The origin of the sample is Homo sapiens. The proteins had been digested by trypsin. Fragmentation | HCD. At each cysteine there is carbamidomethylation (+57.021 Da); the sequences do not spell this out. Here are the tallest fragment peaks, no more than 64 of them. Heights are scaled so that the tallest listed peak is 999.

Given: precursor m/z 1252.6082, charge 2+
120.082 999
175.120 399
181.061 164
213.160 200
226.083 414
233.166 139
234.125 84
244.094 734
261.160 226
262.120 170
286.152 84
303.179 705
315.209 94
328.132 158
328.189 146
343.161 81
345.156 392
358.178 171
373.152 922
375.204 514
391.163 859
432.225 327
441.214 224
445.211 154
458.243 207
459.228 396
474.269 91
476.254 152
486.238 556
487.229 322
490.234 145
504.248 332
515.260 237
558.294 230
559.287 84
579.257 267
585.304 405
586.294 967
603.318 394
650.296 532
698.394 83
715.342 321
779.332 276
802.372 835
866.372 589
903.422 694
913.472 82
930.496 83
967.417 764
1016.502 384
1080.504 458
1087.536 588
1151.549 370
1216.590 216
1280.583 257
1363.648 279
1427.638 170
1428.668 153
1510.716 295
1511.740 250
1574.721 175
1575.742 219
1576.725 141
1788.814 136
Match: ENFLVLDVFFEALTSEAM[+15.9949]EQR
Match confidence: 99%
Modifications: oxidation on M18
Formula: C112H170N26O37S
Monoisotopic mass: 2503.1941 Da
Precursor error: +3.1 ppm
Intensity explained: 82%
Backbone bonds with an ion: 17 of 20
Protein match: Acid-sensing ion channel 4 (ASIC4, Q96FT7)
Organism: Homo sapiens
Observed mass: 2503.202 Da
Peak labels:
120.08: immonium F
175.12: y1
213.16: int LV
226.08: b2-H2O
233.17: int FL-CO
234.13: int NF-CO
244.09: b2
261.16: int FL
262.12: int NF
286.15: y2-NH3
303.18: y2
328.19: int VLD
373.15: b3-H2O
375.20: int NFL
391.16: b3
432.23: y3
476.25: a4
486.24: b4-H2O
504.25: b4
515.26: y4-CH4SO
579.26: y4
585.30: b5-H2O
586.29: b5-NH3
603.32: b5
650.30: y5
698.39: b6-H2O
715.34: y6-CH4SO
779.33: y6
802.37: y7-CH4SO
866.37: y7
903.42: y8-CH4SO
913.47: b8-NH3
930.50: b8
967.42: y8
1016.50: y9-CH4SO
1080.50: y9
1087.54: y10-CH4SO
1151.55: y10
1216.59: y11-CH4SO
1280.58: y11
1363.65: y12-CH4SO
1510.72: y13-CH4SO
1574.72: y13
1788.81: y15